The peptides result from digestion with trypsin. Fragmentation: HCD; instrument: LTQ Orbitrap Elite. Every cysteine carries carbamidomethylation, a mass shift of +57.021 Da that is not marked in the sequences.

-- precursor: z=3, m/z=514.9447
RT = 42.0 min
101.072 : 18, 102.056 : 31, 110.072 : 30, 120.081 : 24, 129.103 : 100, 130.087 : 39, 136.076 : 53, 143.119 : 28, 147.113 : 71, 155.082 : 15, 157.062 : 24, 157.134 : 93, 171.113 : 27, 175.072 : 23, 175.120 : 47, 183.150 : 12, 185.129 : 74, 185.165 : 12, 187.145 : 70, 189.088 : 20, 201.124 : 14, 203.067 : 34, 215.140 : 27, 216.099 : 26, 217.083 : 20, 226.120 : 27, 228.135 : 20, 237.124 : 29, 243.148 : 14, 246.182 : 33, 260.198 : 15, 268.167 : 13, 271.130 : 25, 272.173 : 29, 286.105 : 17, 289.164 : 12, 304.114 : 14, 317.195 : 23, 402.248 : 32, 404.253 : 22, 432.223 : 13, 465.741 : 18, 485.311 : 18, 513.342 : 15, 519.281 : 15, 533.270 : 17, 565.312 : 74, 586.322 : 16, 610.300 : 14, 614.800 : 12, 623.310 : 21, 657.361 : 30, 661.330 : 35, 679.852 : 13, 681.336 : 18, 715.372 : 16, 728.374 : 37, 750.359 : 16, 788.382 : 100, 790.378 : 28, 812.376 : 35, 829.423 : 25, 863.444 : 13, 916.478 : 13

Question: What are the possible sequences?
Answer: IALNTNKPGDDGSLK, probability 99%

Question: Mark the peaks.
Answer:
m/z 129.103: y1-18
m/z 130.087: y1-17
m/z 147.113: y1
m/z 157.134: a2
m/z 185.129: b2
m/z 260.198: y2
m/z 404.253: y4
m/z 519.281: y5
m/z 614.800: y12-17(2+)
m/z 623.310: y12(2+)
m/z 679.852: y13(2+)
m/z 715.372: y14(2+)
m/z 788.382: y8
m/z 916.478: y9

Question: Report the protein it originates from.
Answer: Pet127p (PET127, A0A1D8PF16), residues 46 to 60.

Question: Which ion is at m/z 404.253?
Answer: The peak at m/z 404.253 is y4: the last 4 residues (GSLK), charge 1+.

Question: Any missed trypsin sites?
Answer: The peptide contains none.